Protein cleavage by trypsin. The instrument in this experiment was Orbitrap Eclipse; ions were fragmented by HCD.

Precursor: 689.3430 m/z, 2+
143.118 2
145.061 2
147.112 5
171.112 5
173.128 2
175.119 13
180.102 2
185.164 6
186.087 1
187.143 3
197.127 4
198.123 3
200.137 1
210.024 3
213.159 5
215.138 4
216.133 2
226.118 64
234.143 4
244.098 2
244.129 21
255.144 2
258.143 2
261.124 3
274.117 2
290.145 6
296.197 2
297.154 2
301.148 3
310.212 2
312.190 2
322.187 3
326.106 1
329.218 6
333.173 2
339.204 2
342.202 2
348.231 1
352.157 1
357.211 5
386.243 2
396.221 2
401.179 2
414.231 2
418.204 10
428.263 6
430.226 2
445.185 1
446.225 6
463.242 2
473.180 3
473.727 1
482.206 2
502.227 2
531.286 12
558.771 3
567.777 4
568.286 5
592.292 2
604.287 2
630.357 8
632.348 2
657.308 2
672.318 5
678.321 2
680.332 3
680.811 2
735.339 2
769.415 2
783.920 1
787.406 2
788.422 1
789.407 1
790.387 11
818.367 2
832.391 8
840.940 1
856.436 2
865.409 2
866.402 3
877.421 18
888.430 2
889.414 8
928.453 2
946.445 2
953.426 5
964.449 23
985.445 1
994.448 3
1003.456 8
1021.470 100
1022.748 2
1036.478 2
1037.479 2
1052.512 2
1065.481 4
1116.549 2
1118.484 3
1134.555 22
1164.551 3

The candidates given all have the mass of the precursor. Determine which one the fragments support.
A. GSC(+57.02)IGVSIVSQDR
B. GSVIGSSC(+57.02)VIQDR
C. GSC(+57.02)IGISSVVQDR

Answer: B

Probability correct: 0.99
Fragment assignments: 143.118 [internal IG-CO] | 145.061 [b2] | 171.112 [internal IG] | 175.119 [y1] | 185.164 [internal VI-CO] | 213.159 [internal VI] | 216.133 [a3] | 226.118 [b3-H2O] | 244.129 [b3] | 258.143 [internal IGS] | 290.145 [y2] | 329.218 [a4] | 339.204 [b4-H2O] | 357.211 [b4] | 396.221 [b5-H2O] | 401.179 [y3-NH3] | 414.231 [b5] | 418.204 [y3] | 473.727 [y8-H2O^2+] | 531.286 [y4] | 558.771 [y10-H2O^2+] | 567.777 [y10^2+] | 630.357 [y5] | 680.332 [precursor-H2O^2+] | 790.387 [y6] | 877.421 [y7] | 946.445 [y8-H2O] | 964.449 [y8] | 1003.456 [y9-H2O] | 1021.470 [y9] | 1116.549 [y10-H2O] | 1134.555 [y10]